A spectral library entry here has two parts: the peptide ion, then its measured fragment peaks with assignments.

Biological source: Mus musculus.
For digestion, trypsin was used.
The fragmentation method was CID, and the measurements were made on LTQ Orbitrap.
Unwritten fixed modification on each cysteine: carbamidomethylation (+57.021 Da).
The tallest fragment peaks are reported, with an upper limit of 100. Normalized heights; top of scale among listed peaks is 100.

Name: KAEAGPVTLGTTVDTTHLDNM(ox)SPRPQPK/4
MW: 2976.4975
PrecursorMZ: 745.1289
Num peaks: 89
400.219 7 b4
425.244 6 b9-H2O(2+)
457.240 16 b5
462.760 6 b10(2+)
479.241 11 y12(3+)
504.278 7 b11-H2O(2+)
513.284 6 b11(2+)
535.774 42 y9(2+)
545.798 17
546.607 20 y14(3+)
554.803 17 b12-H2O(2+)
584.949 9 y15(3+)
593.287 15 y10(2+)
604.337 6 b13-H2O(2+)
617.971 11 y16(3+)
649.829 27 y11(2+)
651.654 16 y17(3+)
653.361 26 b7
659.350 19
680.866 6
685.337 15 y18(3+)
698.341 8
704.344 22 y19(3+)
718.359 43 y12(2+)
720.626 9
721.385 6 b15(2+)
724.629 21
724.879 29
725.129 31
727.337 5
729.132 42 parent-CH4SO(4+)
729.382 66 parent-CH4SO(4+) 13C
729.632 69 parent-CH4SO(4+) 13C2
731.873 9
732.122 10
734.008 7
734.258 6
736.126 30
736.375 45
736.626 51
754.408 42 b8
768.882 23 y13(2+)
775.720 10 y21(3+)
819.406 26 y14(2+)
831.427 6 b17-H2O(2+)
835.092 8
840.433 9 b17(2+)
841.094 19 y23(3+)
841.429 37 y23(3+) 13C
844.920 7 y15-CH4SO(2+)
854.433 6
860.102 23 y24(3+)
867.492 25 b9
867.914 11 y15-H2O(2+)
876.919 87 y15(2+)
883.781 17 y25(3+)
884.115 31 y25(3+) 13C
894.456 5 y16-CH4SO(2+)
896.975 7 b18(2+)
906.117 6
912.120 21 b26(3+)
917.448 8 y16-H2O(2+)
920.791 7
921.125 13
924.514 19 b10
926.454 66 y16(2+)
944.805 11
950.474 47 y27(3+)
954.488 30 b19(2+)
976.977 49 y17(2+)
1007.552 6 b11-H2O
1018.996 6 y18-NH3(2+)
1024.013 8 y19-CH4SO(2+)
1025.562 13 b11
1027.501 30 y18(2+)
1038.002 6
1038.502 8
1047.007 30 y19-H2O(2+)
1056.012 100 y19(2+)
1070.542 7 y9
1103.550 7 y20-H2O(2+)
1104.049 13 y20-NH3(2+)
1108.599 6 b12-H2O
1112.554 26 y20(2+)
1126.610 10 b12
1154.072 10 y21-H2O(2+)
1163.078 22 y21(2+)
1261.641 6
1340.705 10 b14
Conf.: secure